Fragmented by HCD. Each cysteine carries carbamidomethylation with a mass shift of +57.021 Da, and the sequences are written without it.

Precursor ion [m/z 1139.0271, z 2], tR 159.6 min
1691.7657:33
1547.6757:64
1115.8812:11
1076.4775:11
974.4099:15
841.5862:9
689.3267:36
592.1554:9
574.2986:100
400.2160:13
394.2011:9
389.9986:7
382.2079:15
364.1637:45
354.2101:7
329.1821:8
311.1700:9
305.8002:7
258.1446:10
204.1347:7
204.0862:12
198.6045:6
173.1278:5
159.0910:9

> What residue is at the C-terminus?
Lysine (K).

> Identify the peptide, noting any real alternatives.
SLGAAWGSPCTLCQVDPICGK - 99%

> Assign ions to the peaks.
204.1347: y2, 364.1637: y3, 574.2986: y5, 689.3267: y6, 1076.4775: y9, 1547.6757: y13, 1691.7657: y15, 258.1446: b3, 329.1821: b4, 400.2160: b5, 311.1700: b4-H2O, 382.2079: b5-H2O, 173.1278: a2, 159.0910: imm. W